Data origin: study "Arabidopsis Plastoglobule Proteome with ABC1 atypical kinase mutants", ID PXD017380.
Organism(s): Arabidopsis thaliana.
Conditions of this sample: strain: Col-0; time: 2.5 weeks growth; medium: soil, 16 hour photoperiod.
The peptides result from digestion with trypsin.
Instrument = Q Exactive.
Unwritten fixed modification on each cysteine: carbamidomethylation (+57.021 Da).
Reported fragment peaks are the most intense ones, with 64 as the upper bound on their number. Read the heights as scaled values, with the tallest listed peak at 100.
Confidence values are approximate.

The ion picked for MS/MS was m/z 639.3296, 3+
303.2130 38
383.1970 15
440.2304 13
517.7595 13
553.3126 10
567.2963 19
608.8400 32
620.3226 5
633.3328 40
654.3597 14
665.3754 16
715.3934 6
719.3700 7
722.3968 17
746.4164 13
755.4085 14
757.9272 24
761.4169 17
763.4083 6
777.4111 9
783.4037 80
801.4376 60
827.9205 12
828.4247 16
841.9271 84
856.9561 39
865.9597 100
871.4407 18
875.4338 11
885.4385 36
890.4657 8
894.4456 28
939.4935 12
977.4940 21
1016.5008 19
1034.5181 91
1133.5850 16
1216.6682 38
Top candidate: RPGEITEVGSEIREESK (prob. 99%)
Precursor mass error: +1.2 ppm; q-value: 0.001; Precursor neutral mass: 1914.967 Da; Order taken from the database: R1-E4, I12-E14
Annotation:
383.1970  b7-H2O++
440.2304  b4
517.7595  y9++
553.3126  b5
567.2963  y10++
633.3328  parent-H2O+++
654.3597  b6
755.4085  a7
761.4169  y6
777.4111  b14++
783.4037  b7
841.9271  b15++
871.4407  y16-H2O++
885.4385  b16++
890.4657  y7
939.4935  b9
977.4940  y8
1016.5008  y9-H2O
1034.5181  y9
1133.5850  y10